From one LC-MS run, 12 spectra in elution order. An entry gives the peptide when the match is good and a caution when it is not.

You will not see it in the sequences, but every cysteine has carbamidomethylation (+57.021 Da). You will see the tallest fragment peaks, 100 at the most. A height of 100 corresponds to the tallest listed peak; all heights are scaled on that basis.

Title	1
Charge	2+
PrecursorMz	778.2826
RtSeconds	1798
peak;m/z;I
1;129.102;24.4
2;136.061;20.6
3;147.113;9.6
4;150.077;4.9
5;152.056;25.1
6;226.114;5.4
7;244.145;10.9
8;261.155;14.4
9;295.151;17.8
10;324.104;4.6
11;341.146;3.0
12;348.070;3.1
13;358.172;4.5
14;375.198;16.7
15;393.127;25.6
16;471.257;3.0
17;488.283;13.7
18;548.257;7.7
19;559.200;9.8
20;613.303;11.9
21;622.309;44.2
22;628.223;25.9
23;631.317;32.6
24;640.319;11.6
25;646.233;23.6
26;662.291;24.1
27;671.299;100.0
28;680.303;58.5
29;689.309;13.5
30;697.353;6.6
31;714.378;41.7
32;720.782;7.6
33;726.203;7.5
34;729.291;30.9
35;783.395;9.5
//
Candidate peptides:
1. S[Phospho]RS[Phospho]PSS[Phospho]PELNNK	highly likely, 85%
2. S[Phospho]RS[Phospho]PS[Phospho]SPELNNK	less likely, 5%
Assignments, assuming the first:
| m/z | ion |
|---|---|
| 129.102 | y1-18 |
| 147.113 | y1 |
| 261.155 | y2 |
| 324.104 | b2 |
| 358.172 | y3-17 |
| 375.198 | y3 |
| 393.127 | b3-98 |
| 471.257 | y4-17 |
| 488.283 | y4 |
| 697.353 | y6-17 |
| 714.378 | y6 |
| 729.291 | precursor-98^2 |
| 783.395 | y7-98 |

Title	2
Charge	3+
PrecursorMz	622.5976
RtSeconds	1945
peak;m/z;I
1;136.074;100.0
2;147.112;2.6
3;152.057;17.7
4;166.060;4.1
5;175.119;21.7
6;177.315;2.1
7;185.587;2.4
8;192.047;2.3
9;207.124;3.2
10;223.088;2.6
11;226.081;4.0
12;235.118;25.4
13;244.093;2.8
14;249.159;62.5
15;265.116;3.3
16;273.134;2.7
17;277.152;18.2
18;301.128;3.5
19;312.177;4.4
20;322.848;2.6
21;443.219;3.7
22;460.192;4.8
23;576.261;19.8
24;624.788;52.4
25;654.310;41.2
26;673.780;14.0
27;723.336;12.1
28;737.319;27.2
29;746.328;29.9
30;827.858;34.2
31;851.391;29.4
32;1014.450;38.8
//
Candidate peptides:
1. LYENPHYQS[Phospho]PNMHR	highly likely, 90%
Assignments:
| m/z | ion |
|---|---|
| 136.074 | immonium Y |
| 175.119 | y1 |
| 207.124 | int(PH-28) |
| 226.081 | int(EN-18) |
| 235.118 | int(PH) |
| 244.093 | int(EN) |
| 249.159 | a2 |
| 273.134 | int(HY-28) |
| 277.152 | b2 |
| 301.128 | int(HY) |
| 312.177 | y2 |
| 443.219 | y3 |
| 576.261 | y9-98^2 |
| 624.788 | y10-98^2 |
| 654.310 | y5 |
| 673.780 | y10^2 |
| 723.336 | y6-98 |
| 737.319 | b6-17 |
| 746.328 | y12-98^2 |
| 827.858 | y13-98^2 |
| 851.391 | y7-98 |
| 1014.450 | y8-98 |

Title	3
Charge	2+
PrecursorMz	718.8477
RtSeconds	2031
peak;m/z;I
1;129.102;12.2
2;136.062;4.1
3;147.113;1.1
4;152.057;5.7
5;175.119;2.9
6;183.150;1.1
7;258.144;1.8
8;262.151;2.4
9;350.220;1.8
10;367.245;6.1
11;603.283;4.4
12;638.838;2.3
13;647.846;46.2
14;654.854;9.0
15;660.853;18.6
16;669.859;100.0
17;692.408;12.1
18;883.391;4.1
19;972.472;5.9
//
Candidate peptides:
1. PLRPLDTS[Phospho]QSSR	less likely, 35%
2. PLRPLDTSQS[Phospho]SR	less likely, 30%
3. PLRPLDT[Phospho]SQSSR	less likely, 25%
Assignments, assuming the first:
| m/z | ion |
|---|---|
| 175.119 | y1 |
| 183.150 | a2 |
| 262.151 | y2 |
| 350.220 | b3-17 |
| 367.245 | b3 |
| 669.859 | precursor-98^2 |
| 692.408 | b6 |
| 972.472 | y9-98 |

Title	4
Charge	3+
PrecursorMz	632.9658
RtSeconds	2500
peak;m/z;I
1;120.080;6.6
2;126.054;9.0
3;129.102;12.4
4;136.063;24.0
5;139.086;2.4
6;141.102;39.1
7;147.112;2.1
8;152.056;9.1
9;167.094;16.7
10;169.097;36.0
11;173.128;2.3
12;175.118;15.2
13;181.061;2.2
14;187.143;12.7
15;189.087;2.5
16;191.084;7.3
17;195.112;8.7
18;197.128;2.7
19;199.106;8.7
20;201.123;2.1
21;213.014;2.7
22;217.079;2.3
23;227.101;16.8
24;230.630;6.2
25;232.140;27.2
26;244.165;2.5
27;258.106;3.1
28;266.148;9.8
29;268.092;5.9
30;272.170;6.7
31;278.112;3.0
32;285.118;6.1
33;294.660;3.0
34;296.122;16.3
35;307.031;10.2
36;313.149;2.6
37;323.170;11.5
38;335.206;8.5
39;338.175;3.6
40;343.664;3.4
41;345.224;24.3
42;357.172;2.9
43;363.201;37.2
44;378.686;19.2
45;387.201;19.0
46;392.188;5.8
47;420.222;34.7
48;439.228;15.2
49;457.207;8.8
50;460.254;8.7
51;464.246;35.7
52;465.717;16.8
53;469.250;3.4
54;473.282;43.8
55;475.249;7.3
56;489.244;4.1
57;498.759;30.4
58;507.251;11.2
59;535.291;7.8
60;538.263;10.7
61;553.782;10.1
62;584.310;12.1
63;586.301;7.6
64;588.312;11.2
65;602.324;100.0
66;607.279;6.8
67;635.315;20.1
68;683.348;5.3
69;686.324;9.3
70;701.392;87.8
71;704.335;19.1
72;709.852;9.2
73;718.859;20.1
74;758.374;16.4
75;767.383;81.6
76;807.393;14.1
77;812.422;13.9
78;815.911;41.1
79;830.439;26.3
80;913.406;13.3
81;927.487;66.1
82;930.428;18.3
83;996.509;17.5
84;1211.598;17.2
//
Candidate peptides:
1. PAPPPQSQS[Phospho]PEVEQLGR	almost certain, 99%
Assignments:
| m/z | ion |
|---|---|
| 141.102 | a2 |
| 169.097 | b2 |
| 175.118 | y1 |
| 195.112 | int(PP) |
| 199.106 | int(PE-28) |
| 227.101 | int(PE) |
| 232.140 | y2 |
| 258.106 | int(EQ) |
| 266.148 | b3 |
| 313.149 | int(PQS) |
| 323.170 | int(PPQ) |
| 335.206 | a4 |
| 345.224 | y3 |
| 363.201 | b4 |
| 420.222 | int(PPPQ) |
| 460.254 | b5 |
| 464.246 | y8^2 |
| 473.282 | y4 |
| 498.759 | y9-98^2 |
| 507.251 | int(PPPQS) |
| 538.263 | int(PPQSQ) |
| 584.310 | y5-18 |
| 588.312 | b6 |
| 602.324 | y5 |
| 635.315 | int(PPPQSQ) |
| 701.392 | y6 |
| 718.859 | y13-98^2 |
| 767.383 | y14-98^2 |
| 812.422 | y7-18 |
| 815.911 | y15-98^2 |
| 830.439 | y7 |
| 927.487 | y8 |
| 996.509 | y9-98 |
| 1211.598 | y11-98 |

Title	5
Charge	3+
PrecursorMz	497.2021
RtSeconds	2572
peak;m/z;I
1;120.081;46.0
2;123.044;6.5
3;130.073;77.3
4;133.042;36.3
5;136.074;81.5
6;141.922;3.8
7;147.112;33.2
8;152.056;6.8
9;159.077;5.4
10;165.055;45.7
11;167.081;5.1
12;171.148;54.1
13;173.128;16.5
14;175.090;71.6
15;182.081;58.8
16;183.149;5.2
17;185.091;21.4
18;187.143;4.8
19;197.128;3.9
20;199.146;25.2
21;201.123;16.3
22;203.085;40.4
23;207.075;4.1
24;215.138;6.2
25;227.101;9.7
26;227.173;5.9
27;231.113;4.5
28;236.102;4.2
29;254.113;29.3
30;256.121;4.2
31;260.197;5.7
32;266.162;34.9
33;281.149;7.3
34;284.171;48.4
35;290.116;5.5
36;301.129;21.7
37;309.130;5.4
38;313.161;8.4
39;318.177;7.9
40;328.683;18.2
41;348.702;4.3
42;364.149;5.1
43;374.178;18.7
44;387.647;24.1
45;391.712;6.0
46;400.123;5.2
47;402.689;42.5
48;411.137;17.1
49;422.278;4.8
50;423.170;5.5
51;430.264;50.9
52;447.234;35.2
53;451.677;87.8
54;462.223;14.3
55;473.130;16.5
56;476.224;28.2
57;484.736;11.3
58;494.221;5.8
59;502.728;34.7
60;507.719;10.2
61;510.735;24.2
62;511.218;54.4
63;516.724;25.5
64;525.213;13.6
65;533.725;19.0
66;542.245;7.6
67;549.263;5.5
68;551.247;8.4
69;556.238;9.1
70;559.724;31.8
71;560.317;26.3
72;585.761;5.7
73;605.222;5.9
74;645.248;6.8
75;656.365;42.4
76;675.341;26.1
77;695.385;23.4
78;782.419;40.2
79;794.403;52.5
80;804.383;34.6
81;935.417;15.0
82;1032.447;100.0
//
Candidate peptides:
1. SRS[Phospho]PHEAGFCVY	about even, 60%
2. S[Phospho]RSPHEAGFCVY	about even, 40%
Assignments, assuming the first:
| m/z | ion |
|---|---|
| 120.081 | immonium F |
| 133.042 | immonium C(cam) |
| 136.074 | immonium Y |
| 182.081 | y1 |
| 281.149 | y2 |
| 313.161 | b3-98 |
| 374.178 | b7-98^2 |
| 387.647 | b6^2 |
| 402.689 | b8-98^2 |
| 411.137 | b3 |
| 423.170 | b7^2 |
| 451.677 | b8^2 |
| 476.224 | b9-98^2 |
| 525.213 | b9^2 |
| 556.238 | b10-98^2 |
| 605.222 | b10^2 |
| 645.248 | b5 |

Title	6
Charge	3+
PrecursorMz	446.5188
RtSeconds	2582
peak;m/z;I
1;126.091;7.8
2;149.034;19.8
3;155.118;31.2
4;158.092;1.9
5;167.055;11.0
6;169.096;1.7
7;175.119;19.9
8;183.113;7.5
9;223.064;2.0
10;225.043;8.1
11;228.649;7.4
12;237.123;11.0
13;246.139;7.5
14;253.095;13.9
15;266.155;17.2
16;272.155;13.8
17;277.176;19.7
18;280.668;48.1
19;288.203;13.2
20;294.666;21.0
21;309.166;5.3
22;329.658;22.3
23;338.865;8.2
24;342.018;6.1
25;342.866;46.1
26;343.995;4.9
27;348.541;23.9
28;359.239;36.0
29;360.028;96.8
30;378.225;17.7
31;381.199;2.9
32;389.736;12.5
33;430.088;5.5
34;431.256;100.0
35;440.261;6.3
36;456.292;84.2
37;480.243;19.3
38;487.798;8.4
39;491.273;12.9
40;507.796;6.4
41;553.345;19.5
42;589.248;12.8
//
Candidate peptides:
1. S[Phospho]LT[Phospho]RS[Phospho]PPAIR	almost certain, 98%
Assignments:
| m/z | ion |
|---|---|
| 158.092 | y1-17 |
| 175.119 | y1 |
| 183.113 | b2-98 |
| 228.649 | y4^2 |
| 253.095 | a2 |
| 277.176 | y5^2 |
| 288.203 | y2 |
| 359.239 | y3 |
| 389.736 | y7-98^2 |
| 456.292 | y4 |
| 480.243 | y8-98^2 |
| 553.345 | y5 |

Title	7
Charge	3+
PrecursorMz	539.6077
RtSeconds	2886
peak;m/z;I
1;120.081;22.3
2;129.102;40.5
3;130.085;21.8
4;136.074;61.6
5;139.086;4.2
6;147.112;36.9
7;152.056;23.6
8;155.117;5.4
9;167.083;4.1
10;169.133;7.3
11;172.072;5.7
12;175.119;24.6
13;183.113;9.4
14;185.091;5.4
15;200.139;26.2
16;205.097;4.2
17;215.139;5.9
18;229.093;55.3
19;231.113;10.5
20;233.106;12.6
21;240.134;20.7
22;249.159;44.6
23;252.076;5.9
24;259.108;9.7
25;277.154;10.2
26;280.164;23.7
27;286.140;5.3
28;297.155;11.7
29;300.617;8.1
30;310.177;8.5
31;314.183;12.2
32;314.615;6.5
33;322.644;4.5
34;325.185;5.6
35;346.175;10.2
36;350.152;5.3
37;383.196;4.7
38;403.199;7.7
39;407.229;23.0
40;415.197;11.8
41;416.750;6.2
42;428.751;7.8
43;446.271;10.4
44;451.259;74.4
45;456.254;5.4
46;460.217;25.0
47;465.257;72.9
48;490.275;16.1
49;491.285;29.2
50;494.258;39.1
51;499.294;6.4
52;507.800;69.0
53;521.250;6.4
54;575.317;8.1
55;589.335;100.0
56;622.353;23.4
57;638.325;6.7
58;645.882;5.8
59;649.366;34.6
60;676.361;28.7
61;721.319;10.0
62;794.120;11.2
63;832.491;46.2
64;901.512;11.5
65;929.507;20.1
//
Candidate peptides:
1. GGNIYIS[Phospho]PLKSPYK	almost certain, 99%
Assignments:
| m/z | ion |
|---|---|
| 129.102 | y1-18 |
| 130.085 | y1-17 |
| 136.074 | immonium Y |
| 147.112 | y1 |
| 167.083 | int(SP-18) |
| 172.072 | int(GN) |
| 185.091 | int(SP) |
| 229.093 | b3 |
| 249.159 | int(IY-28) |
| 277.154 | int(IY) |
| 310.177 | y2 |
| 407.229 | y3 |
| 416.750 | y7^2 |
| 451.259 | y8-98^2 |
| 494.258 | y4 |
| 507.800 | y9-98^2 |
| 589.335 | y10-98^2 |
| 622.353 | y5 |
| 638.325 | y10^2 |
| 645.882 | y11-98^2 |
| 832.491 | y7 |
| 901.512 | y8-98 |

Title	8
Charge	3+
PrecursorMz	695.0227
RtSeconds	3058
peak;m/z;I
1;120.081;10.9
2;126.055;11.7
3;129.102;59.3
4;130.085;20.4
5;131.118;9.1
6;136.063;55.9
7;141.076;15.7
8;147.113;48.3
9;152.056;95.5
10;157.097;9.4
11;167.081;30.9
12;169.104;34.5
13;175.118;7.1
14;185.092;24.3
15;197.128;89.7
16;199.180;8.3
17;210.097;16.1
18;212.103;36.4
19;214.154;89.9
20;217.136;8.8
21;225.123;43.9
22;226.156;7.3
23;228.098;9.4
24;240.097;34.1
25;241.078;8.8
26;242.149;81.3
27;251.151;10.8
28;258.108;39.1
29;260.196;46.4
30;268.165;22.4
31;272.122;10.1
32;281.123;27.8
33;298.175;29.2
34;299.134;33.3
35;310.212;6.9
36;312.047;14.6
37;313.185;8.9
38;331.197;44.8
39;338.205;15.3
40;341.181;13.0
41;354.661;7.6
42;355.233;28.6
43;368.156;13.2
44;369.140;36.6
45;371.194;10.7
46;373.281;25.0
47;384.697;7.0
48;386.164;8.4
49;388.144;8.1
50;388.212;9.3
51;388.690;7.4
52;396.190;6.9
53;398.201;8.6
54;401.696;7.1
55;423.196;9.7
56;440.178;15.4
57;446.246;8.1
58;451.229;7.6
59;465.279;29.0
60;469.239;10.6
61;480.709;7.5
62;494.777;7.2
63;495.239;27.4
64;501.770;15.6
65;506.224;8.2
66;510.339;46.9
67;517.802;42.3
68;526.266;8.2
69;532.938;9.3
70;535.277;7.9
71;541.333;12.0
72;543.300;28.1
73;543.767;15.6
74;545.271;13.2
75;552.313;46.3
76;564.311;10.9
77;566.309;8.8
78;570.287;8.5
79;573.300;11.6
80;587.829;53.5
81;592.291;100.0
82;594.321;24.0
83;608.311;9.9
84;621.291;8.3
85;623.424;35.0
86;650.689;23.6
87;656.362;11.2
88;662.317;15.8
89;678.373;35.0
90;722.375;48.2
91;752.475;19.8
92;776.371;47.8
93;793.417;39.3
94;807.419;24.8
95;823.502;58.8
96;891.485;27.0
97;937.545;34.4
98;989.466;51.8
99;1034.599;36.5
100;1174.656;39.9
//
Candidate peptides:
1. QLIQEQAAS[Phospho]PNAEIHILK	almost certain, 99%
Assignments:
| m/z | ion |
|---|---|
| 129.102 | y1-18 |
| 130.085 | y1-17 |
| 147.113 | y1 |
| 212.103 | int(PN) |
| 214.154 | a2 |
| 225.123 | b2-17 |
| 240.097 | int(QE-18) |
| 242.149 | b2 |
| 251.151 | int(IH) |
| 258.108 | int(QE) |
| 260.196 | y2 |
| 338.205 | b3-17 |
| 355.233 | b3 |
| 368.156 | int(QEQ-18) |
| 371.194 | int(IQE) |
| 373.281 | y3 |
| 386.164 | int(QEQ) |
| 451.229 | int(AEIH) |
| 465.279 | b4-18 |
| 510.339 | y4 |
| 517.802 | y9^2 |
| 552.313 | y10-98^2 |
| 587.829 | y11-98^2 |
| 592.291 | y10-18^2 |
| 594.321 | b5-18 |
| 623.424 | y5 |
| 722.375 | b6-18 |
| 793.417 | b7-18 |
| 823.502 | y7 |
| 937.545 | y8 |
| 1034.599 | y9 |
| 1174.656 | y11-98 |

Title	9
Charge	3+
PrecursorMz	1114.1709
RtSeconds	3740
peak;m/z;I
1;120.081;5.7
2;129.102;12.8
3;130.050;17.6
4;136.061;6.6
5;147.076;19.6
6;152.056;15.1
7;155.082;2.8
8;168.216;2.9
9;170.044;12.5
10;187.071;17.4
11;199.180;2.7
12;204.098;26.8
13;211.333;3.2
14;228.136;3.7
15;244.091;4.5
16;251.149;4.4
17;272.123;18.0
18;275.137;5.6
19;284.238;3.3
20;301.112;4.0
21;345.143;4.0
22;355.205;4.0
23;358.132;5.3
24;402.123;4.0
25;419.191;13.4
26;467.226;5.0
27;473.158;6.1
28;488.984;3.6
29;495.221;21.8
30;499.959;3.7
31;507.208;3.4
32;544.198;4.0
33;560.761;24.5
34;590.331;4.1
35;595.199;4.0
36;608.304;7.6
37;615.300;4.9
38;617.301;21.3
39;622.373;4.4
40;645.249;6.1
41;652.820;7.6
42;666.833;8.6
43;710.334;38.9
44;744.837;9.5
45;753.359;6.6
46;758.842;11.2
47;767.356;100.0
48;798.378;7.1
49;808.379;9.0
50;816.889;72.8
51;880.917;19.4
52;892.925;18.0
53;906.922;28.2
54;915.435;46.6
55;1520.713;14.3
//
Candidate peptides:
1. [Carbamyl]-DLFLEHAHNLADNVQSISTENTTADGDNAGQ	less likely, 35%
Assignments:
| m/z | ion |
|---|---|
| 120.081 | immonium F |
| 130.050 | y1-17 |
| 147.076 | y1 |
| 187.071 | y2-17 |
| 204.098 | y2 |
| 228.136 | int(NL) |
| 244.091 | int(EN) |
| 272.123 | b2 |
| 275.137 | y3 |
| 301.112 | int(ADN) |
| 358.132 | int(GDNA) |
| 402.123 | int(DGDN) |
| 419.191 | b3 |
| 544.198 | y6-17 |
| 560.761 | b9^2 |
| 617.301 | b10^2 |
| 652.820 | b11^2 |
| 710.334 | b12^2 |
| 758.842 | b13-17^2 |
| 767.356 | b13^2 |
| 798.378 | b6 |
| 808.379 | b14-17^2 |
| 816.889 | b14^2 |
| 880.917 | b15^2 |
| 915.435 | b16-18^2 |

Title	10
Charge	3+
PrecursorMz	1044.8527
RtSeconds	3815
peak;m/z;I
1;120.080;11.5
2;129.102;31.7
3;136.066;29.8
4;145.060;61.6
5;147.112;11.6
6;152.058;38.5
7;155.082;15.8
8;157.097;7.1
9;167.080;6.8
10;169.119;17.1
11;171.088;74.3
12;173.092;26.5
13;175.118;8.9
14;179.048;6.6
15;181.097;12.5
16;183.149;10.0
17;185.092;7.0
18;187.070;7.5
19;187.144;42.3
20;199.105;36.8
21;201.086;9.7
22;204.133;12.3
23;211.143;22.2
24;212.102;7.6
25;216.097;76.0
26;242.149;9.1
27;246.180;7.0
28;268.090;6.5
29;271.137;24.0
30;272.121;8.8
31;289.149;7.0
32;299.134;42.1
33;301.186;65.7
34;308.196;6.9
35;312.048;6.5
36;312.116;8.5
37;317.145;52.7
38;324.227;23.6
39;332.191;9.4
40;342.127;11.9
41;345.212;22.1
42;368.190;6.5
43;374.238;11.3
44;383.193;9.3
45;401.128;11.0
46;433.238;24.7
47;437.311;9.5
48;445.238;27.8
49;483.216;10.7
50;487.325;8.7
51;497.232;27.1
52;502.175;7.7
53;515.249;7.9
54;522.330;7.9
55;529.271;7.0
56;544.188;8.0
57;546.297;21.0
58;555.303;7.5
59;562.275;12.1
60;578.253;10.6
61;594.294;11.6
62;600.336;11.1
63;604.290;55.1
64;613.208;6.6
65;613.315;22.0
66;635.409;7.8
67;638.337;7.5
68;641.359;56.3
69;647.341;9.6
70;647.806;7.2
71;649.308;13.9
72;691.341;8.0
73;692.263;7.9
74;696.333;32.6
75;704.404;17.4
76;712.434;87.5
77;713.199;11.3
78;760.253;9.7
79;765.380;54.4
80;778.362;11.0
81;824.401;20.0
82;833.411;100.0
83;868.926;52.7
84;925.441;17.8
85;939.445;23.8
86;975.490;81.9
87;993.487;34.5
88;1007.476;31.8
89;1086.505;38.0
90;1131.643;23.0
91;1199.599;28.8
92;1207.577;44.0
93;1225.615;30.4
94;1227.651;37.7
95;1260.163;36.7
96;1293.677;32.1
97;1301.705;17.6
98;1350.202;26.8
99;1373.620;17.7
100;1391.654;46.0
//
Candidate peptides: no reliable match

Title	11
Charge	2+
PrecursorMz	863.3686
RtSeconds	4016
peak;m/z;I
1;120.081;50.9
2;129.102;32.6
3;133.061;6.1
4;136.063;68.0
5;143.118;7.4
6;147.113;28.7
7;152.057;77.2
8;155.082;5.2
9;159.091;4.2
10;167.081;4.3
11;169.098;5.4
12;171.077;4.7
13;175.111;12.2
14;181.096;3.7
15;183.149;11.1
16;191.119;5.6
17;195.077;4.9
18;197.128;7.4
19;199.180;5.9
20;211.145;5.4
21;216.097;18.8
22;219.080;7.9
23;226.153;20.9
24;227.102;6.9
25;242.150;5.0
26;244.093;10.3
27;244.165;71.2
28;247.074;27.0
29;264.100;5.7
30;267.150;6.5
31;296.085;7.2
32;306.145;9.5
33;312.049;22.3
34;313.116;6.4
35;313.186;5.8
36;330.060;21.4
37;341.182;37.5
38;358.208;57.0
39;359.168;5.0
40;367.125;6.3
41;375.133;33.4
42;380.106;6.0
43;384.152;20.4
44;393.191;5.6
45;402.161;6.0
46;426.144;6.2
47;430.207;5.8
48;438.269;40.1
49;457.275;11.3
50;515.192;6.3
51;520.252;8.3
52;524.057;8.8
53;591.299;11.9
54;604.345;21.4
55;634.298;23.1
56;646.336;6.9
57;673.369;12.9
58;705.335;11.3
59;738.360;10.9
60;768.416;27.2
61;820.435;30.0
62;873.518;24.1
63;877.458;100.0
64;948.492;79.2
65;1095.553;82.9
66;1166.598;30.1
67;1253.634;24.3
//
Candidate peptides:
1. MDQSAFAGFS[Phospho]FVNPK	almost certain, 99%
Assignments:
| m/z | ion |
|---|---|
| 120.081 | immonium F |
| 129.102 | y1-18 |
| 147.113 | y1 |
| 216.097 | int(QS) |
| 219.080 | a2 |
| 226.153 | y2-18 |
| 244.093 | int(DQ) |
| 244.165 | y2 |
| 247.074 | b2 |
| 306.145 | int(SAF) |
| 341.182 | y3-17 |
| 358.208 | y3 |
| 375.133 | b3 |
| 402.161 | int(DQSA) |
| 457.275 | y4 |
| 515.192 | b5-18 |
| 604.345 | y5 |
| 673.369 | y6-98 |
| 820.435 | y7-98 |
| 877.458 | y8-98 |
| 948.492 | y9-98 |
| 1095.553 | y10-98 |
| 1166.598 | y11-98 |
| 1253.634 | y12-98 |

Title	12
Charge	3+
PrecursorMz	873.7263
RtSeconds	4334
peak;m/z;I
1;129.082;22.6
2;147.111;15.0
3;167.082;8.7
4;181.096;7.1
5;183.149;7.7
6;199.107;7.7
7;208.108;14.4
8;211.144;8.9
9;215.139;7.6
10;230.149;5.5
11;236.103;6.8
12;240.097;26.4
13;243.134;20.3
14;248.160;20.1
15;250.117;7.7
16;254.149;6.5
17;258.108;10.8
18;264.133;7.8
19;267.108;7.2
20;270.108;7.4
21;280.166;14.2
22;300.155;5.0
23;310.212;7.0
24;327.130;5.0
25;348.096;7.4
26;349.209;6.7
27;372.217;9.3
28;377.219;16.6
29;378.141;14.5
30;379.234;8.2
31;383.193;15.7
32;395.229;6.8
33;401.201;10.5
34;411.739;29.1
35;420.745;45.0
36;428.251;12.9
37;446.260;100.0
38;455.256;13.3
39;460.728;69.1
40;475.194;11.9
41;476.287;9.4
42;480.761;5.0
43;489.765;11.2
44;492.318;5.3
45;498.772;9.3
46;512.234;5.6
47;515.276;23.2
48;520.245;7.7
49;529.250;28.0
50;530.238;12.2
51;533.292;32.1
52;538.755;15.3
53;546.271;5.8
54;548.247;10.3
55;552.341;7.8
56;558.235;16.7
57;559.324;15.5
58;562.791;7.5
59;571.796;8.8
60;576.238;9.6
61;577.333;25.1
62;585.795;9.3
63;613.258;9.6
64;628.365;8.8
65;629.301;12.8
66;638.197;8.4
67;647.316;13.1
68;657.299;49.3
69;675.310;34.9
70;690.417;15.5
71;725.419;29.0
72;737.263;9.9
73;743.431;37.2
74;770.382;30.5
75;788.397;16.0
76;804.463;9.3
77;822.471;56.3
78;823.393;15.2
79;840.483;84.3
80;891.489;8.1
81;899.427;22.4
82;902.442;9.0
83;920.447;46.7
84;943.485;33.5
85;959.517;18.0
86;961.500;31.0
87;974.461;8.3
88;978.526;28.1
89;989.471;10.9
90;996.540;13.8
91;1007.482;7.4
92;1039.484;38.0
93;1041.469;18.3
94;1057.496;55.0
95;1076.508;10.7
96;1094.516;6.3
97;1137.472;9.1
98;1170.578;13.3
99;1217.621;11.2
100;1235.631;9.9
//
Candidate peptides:
1. TPS[Phospho]PLVLEGT[Phospho]IEQSSPPLS[Phospho]PTTK	more likely than not, 70%
2. T[Phospho]PSPLVLEGT[Phospho]IEQSSPPLS[Phospho]PTTK	less likely, 20%
3. T[Phospho]PS[Phospho]PLVLEGTIEQSSPPLS[Phospho]PTTK	less likely, 5%
Assignments, assuming the first:
| m/z | ion |
|---|---|
| 147.111 | y1 |
| 181.096 | b2-18 |
| 183.149 | int(PL-28) |
| 199.107 | b2 |
| 211.144 | int(PL) |
| 215.139 | int(LE-28) |
| 230.149 | y2-18 |
| 240.097 | int(EQ-18) |
| 243.134 | int(LE) |
| 248.160 | y2 |
| 258.108 | int(EQ) |
| 300.155 | int(LEG) |
| 310.212 | int(PLV) |
| 348.096 | b3-18 |
| 349.209 | y3 |
| 378.141 | int(S[Phospho]PL) |
| 395.229 | int(SPPL) |
| 411.739 | y8-98^2 |
| 428.251 | y4-18 |
| 446.260 | y4 |
| 455.256 | y9-98^2 |
| 460.728 | y8^2 |
| 475.194 | int(PS[Phospho]PL) |
| 498.772 | y10-98^2 |
| 515.276 | y5-98 |
| 538.755 | y10-18^2 |
| 548.247 | a5 |
| 552.341 | int(PLVLE) |
| 558.235 | b5-18 |
| 576.238 | b5 |
| 577.333 | b6-98 |
| 613.258 | y5 |
| 628.365 | y6-98 |
| 647.316 | a6 |
| 657.299 | b6-18 |
| 675.310 | b6 |
| 690.417 | b7-98 |
| 725.419 | y7-98 |
| 770.382 | b7-18 |
| 788.397 | b7 |
| 822.471 | y8-98 |
| 823.393 | y7 |
| 899.427 | b8-18 |
| 902.442 | y8-18 |
| 920.447 | y8 |
| 974.461 | b9 |
| 989.471 | y9-18 |
| 996.540 | y10-98 |
| 1007.482 | y9 |
| 1057.496 | b10-98 |
| 1076.508 | y10-18 |
| 1094.516 | y10 |
| 1137.472 | b10-18 |
| 1170.578 | b11-98 |

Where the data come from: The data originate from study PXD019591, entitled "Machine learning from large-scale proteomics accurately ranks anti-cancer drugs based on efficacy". Taxonomy: Homo sapiens. Conditions of this sample: material: cancer cell line. Protease: trypsin. The instrument in this experiment was Q Exactive Plus.